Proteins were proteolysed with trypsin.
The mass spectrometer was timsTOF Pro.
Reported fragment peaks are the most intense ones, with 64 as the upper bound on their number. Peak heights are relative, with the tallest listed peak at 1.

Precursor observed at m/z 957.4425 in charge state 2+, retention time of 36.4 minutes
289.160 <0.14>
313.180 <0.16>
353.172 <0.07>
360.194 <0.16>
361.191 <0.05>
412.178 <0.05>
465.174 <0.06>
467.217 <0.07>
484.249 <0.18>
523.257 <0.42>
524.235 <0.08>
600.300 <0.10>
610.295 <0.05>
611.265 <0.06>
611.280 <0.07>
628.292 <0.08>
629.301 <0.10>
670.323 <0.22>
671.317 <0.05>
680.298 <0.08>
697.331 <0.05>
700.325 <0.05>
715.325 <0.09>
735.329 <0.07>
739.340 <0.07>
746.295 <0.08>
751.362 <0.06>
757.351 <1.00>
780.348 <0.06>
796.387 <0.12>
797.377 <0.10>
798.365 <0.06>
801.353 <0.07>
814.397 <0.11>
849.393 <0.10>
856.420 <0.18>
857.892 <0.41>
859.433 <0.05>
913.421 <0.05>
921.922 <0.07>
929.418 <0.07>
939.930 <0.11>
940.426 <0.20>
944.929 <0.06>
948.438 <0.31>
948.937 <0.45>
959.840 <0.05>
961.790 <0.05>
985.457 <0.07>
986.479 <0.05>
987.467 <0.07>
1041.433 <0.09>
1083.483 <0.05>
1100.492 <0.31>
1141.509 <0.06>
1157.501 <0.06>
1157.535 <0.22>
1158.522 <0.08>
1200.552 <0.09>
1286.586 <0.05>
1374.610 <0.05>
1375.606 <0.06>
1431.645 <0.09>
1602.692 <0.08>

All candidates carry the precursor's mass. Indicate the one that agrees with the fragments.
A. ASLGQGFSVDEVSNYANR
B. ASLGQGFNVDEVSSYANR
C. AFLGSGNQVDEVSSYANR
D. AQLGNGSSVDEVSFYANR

D
Matching the b and y ions to the spectrum gives 4 for A, 7 for B, 7 for C and 17 for D.

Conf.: almost certain, 99%
Ion assignments: [(289.16, "y2+"), (313.18, "b3+"), (353.17, "b4-NH3+"), (360.19, "y3+"), (467.22, "b5-NH3+"), (484.25, "b5+"), (523.26, "y4+"), (524.24, "b6-NH3+"), (600.30, "a7+"), (610.30, "b7-H2O+"), (611.28, "b7-NH3+"), (628.29, "b7+"), (670.32, "y5+"), (697.33, "b8-H2O+"), (715.33, "b8+"), (739.34, "y6-H2O+"), (757.35, "y6+"), (796.39, "b9-H2O+"), (797.38, "b9-NH3+"), (801.35, "y15++"), (814.40, "b9+"), (849.39, "y16-NH3++"), (856.42, "y7+"), (857.89, "y16++"), (913.42, "y17-NH3++"), (921.92, "y17++"), (929.42, "b10+"), (948.44, "precursor-H2O++"), (948.94, "precursor-NH3++"), (985.46, "y8+"), (1041.43, "b11-NH3+"), (1083.48, "y9-NH3+"), (1100.49, "y9+"), (1157.54, "b12+"), (1286.59, "y11+"), (1374.61, "b14-NH3+"), (1375.61, "b14-NH3+ 13C")]